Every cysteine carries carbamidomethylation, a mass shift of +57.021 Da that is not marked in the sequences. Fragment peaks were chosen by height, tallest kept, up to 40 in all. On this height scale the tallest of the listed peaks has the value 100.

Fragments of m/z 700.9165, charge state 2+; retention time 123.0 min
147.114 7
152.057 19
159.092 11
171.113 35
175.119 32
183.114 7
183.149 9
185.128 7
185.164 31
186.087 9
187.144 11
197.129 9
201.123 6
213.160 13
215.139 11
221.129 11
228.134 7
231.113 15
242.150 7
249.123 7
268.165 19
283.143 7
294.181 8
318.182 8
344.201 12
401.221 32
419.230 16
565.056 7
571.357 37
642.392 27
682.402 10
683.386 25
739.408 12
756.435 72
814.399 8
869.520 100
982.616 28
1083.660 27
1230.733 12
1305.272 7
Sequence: AVFTILNAPVLSR
Reliability: very strong
PTMs: none
Chemical formula: C65H109N17O17
Monoisotopic mass: 1399.8187 Da
Precursor mass error: -0.2 ppm
Bond coverage: 8 of 12
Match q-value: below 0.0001
From protein: Restriction endonuclease (Rmet_0004, Q1LSI6)
Organism: Cupriavidus metallidurans
Neutral mass: 1399.818 Da
Annotation: b2+ 171.113, y1+ 175.119, internal LS-H2O 183.114, internal VL-CO 185.164, internal NA 186.087, internal TI-CO 187.144, internal PV 197.129, internal LS 201.123, internal VL 213.160, internal TI 215.139, internal FT-CO 221.129, internal LN 228.134, internal FT-H2O 231.113, internal FT 249.123, internal APV 268.165, internal NAP 283.143, b3+ 318.182, b4-H2O+ 401.221, b4+ 419.230, y5+ 571.357, y6+ 642.392, y7-NH3+ 739.408, y7+ 756.435, y8+ 869.520, y9+ 982.616, y10+ 1083.660, y11+ 1230.733

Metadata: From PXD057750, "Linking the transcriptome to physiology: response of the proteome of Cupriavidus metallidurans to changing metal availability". Derived from Cupriavidus metallidurans CH34. Conditions of this sample: medium: Tris-buffered mineral salt medium with sodium gluconate. Proteins were cut into peptides with trypsin. MS/MS on Orbitrap Exploris 480, fragmentation by HCD.